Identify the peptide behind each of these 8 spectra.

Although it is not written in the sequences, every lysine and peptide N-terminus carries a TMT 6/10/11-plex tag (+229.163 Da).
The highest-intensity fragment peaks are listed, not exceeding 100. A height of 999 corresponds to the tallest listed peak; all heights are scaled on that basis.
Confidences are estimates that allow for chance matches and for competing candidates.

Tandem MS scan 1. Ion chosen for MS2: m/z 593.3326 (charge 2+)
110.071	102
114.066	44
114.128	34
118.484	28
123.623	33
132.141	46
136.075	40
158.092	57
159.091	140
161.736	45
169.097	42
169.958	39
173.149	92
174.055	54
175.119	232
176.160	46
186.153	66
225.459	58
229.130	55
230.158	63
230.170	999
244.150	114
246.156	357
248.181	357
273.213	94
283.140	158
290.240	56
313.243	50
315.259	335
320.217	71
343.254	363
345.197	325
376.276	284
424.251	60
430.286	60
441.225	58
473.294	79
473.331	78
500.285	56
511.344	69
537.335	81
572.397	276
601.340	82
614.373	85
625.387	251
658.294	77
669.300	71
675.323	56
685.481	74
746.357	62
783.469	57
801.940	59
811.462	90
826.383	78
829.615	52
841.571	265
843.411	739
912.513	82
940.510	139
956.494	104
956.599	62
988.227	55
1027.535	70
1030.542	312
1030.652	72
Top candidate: LPANWEAR
Assignment confidence: 99%
Cleavages seen: 7 of 7; Observed mass: 1184.651 Da
Matched peaks: y1 175.119 | y2 246.156 | y5 675.323 | y6 746.357 | y7 843.411 | b1 343.254 | b3 511.344 | b4 625.387 | b5 811.462 | b6 940.510 | y1-NH3 158.092 | y2-NH3 229.130 | y5-NH3 658.294 | y7-NH3 826.383 | a1 315.259 | a5 783.469 | a6 912.513 | int(PAN) 283.140 | int(PANWEA) 669.300 | immonium W 159.091 | cleaved tag 230.170

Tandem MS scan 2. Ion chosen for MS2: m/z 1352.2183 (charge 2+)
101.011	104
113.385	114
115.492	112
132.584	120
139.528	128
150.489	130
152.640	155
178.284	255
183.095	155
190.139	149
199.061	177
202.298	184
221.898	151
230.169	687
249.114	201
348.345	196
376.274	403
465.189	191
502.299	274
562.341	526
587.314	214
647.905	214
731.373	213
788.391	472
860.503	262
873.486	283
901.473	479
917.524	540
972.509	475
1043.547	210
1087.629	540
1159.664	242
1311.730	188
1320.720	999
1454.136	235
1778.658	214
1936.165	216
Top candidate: GGWGSGGLAAGM[Oxidation]AGGLAGIGGIQGEK
Assignment confidence: 90%
Cleavages seen: 11 of 25; Observed mass: 2702.422 Da
Matched peaks: y1 376.274 | y3 562.341 | y6 860.503 | y7 917.524 | y9 1087.629 | b4 587.314 | b6 731.373 | b7 788.391 | b8 901.473 | b9 972.509 | b10 1043.547 | a3 502.299 | cleaved tag 230.169

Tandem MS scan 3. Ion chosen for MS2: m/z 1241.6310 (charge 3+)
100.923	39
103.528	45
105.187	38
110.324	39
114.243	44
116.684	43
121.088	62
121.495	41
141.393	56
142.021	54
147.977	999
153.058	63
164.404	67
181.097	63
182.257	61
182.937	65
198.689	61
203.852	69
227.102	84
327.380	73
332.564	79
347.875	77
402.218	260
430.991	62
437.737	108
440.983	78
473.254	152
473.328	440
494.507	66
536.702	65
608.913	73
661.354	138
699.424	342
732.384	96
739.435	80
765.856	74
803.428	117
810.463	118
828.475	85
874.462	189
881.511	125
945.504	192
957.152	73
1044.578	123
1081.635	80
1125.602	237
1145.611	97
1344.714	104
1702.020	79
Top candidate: AM[Oxidation]AAAAAAAVTPTAPAAPTTTSAQEEPEAEPEPK
Assignment confidence: 90%
Cleavages seen: 11 of 33; Observed mass: 3721.871 Da
Matched peaks: y2 473.328 | y4 699.424 | y5 828.475 | y8 1125.602 | b5 661.354 | b6 732.384 | b7 803.428 | b8 874.462 | b9 945.504 | b10 1044.578 | b11 1145.611 | y5-H2O 810.463 | b7-CH4SO 739.435

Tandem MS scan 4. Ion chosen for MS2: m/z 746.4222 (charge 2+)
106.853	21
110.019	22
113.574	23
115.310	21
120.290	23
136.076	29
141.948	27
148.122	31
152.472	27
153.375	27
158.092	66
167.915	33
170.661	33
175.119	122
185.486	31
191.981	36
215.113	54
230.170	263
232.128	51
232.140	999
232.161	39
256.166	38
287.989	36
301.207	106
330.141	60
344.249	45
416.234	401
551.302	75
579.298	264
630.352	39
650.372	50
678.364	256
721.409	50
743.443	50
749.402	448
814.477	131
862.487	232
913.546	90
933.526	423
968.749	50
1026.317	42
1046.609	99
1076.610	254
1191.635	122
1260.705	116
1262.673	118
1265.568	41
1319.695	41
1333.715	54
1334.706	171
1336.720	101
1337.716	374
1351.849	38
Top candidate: ADYVALAIVDGR
Assignment confidence: 99%
Cleavages seen: 10 of 11; Observed mass: 1490.830 Da
Matched peaks: y1 175.119 | y2 232.140 | y6 630.352 | y7 743.443 | y8 814.477 | y9 913.546 | y10 1076.610 | y11 1191.635 | b1 301.207 | b2 416.234 | b3 579.298 | b4 678.364 | b5 749.402 | b6 862.487 | b7 933.526 | b8 1046.609 | b10 1260.705 | y1-NH3 158.092 | y2-NH3 215.113 | y3-NH3 330.141 | a3 551.302 | a4 650.372 | a5 721.409 | int(ALA) 256.166 | immonium Y 136.076 | cleaved tag 230.170

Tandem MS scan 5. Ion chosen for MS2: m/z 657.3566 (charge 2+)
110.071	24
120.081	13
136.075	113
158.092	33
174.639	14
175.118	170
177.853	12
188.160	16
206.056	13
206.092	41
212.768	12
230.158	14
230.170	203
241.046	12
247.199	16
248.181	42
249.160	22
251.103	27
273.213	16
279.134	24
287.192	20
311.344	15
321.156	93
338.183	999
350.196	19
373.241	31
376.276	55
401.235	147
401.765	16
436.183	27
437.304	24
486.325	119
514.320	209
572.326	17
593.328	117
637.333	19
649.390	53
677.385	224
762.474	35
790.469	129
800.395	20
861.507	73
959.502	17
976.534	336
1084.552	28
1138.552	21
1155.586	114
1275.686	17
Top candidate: GNIYLADYR
Assignment confidence: 99%
Cleavages seen: 8 of 8; Observed mass: 1312.699 Da
Matched peaks: y1 175.118 | y2 338.183 | y5 637.333 | y6 800.395 | b1 287.192 | b2 401.235 | b3 514.320 | b4 677.385 | b5 790.469 | b6 861.507 | b7 976.534 | y1-NH3 158.092 | y2-NH3 321.156 | y3-NH3 436.183 | b7-NH3 959.502 | a2 373.241 | a3 486.325 | a4 649.390 | a5 762.474 | immonium Y 136.075 | cleaved tag 230.170

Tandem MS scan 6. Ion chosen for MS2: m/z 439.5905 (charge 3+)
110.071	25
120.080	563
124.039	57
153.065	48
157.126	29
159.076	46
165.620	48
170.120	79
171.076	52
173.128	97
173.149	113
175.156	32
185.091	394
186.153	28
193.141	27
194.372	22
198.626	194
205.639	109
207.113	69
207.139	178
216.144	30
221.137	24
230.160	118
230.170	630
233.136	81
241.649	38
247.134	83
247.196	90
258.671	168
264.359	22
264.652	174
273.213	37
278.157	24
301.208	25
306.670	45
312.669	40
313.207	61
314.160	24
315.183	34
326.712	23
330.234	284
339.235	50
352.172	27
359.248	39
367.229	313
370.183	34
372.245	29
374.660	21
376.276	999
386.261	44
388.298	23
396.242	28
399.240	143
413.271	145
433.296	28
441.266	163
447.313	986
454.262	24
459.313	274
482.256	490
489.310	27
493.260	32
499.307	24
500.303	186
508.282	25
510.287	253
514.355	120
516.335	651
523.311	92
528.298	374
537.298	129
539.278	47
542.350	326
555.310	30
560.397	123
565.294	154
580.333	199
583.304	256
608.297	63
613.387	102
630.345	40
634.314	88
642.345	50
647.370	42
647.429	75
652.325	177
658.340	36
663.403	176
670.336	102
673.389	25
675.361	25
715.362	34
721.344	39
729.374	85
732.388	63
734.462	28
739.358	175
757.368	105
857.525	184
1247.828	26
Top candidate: HDTSSIAK
Assignment confidence: 99%
Cleavages seen: 7 of 7; Observed mass: 1315.750 Da
Matched peaks: y1 376.276 | y2 447.313 | y3 560.397 | y4 647.429 | y5 734.462 | b1 367.229 | b2 482.256 | b3 583.304 | b4 670.336 | b5 757.368 | y1-NH3 359.248 | b3-H2O 565.294 | b4-H2O 652.325 | b5-H2O 739.358 | b5-H2O^2+ 370.183 | a1 339.235 | a2 454.262 | a3 555.310 | a4 642.345 | a5 729.374 | immonium H 110.071 | cleaved tag 230.170

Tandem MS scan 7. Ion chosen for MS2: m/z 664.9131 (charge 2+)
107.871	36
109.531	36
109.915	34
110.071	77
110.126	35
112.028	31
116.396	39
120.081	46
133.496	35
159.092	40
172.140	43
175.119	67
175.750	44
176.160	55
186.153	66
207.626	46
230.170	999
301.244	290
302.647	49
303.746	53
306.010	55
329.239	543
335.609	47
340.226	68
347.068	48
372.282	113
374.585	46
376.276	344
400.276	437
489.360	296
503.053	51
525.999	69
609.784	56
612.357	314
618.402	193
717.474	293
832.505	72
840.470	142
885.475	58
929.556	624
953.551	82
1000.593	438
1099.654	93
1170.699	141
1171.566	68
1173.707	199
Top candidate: VAPDVELK
Assignment confidence: 99%
Cleavages seen: 7 of 7; Observed mass: 1327.812 Da
Matched peaks: y1 376.276 | y2 489.360 | y3 618.402 | y4 717.474 | y5 832.505 | y6 929.556 | y7 1000.593 | b1 329.239 | b2 400.276 | b4 612.357 | b6 840.470 | b7 953.551 | a1 301.244 | a2 372.282 | cleaved tag 230.170

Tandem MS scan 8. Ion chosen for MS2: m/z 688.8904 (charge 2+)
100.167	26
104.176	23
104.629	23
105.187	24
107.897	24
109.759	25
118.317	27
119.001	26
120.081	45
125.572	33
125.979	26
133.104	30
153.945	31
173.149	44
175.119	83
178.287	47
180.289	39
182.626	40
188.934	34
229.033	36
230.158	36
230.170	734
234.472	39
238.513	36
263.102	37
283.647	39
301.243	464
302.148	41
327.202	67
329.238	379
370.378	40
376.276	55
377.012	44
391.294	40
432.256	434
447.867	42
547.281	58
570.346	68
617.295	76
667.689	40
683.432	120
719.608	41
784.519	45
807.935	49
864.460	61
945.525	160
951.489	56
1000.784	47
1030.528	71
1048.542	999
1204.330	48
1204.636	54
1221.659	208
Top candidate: VPSGIFDLSGR
Assignment confidence: 99%
Cleavages seen: 8 of 10; Observed mass: 1375.766 Da
Matched peaks: y1 175.119 | y4 432.256 | y5 547.281 | y8 864.460 | y9 951.489 | y10 1048.542 | b1 329.238 | b4 570.346 | b5 683.432 | b7 945.525 | y3-NH3 302.148 | y10-H2O 1030.528 | a1 301.243 | int(FD) 263.102 | int(PSGIFD) 617.295 | immonium F 120.081 | cleaved tag 230.170

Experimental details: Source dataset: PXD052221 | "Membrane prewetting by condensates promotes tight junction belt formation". Source species: Canis lupus familiaris. Digestion was done with trypsin. Recorded on Orbitrap Fusion Lumos.